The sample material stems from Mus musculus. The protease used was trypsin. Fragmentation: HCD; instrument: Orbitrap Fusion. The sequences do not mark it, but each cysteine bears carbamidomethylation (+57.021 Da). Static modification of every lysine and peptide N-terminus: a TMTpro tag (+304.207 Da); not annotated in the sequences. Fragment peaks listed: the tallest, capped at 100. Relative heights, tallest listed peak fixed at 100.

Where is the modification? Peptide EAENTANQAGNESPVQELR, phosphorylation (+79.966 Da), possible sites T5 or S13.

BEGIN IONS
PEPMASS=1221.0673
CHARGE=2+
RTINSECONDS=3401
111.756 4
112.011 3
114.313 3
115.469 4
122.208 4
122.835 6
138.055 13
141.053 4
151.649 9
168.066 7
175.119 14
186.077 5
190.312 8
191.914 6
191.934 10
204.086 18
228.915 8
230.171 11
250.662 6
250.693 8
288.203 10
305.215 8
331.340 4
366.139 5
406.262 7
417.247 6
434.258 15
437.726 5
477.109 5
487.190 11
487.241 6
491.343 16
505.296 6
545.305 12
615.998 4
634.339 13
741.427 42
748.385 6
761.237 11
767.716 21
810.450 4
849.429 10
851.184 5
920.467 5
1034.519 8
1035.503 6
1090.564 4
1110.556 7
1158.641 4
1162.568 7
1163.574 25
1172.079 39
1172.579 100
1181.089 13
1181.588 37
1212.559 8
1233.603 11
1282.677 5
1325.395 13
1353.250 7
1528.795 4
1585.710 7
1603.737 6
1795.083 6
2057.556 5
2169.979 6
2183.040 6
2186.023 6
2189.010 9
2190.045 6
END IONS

S13 is the site: EAENTANQAGNES[Phospho]PVQELR. Take b(5) at 849.429, b(7) at 1034.519 and b(9) at 1233.603: this evidence fits S13 and not T5.

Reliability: 99%
Fragment annotation:
- 175.119: y(1)
- 288.203: y(2)
- 305.215: intact tag
- 406.262: a(1)
- 417.247: y(3)
- 434.258: b(1)
- 505.296: b(2)
- 545.305: y(4)
- 634.339: b(3)
- 741.427: y(6)
- 748.385: b(4)
- 810.450: y(7)-H3PO4
- 849.429: b(5)
- 920.467: b(6)
- 1034.519: b(7)
- 1110.556: y(10)-H3PO4
- 1162.568: b(8)
- 1172.079: precursor-H3PO4 2+
- 1172.579: precursor-H3PO4 2+ isotope
- 1181.588: y(11)-H3PO4
- 1212.559: precursor-NH3 2+
- 1233.603: b(9)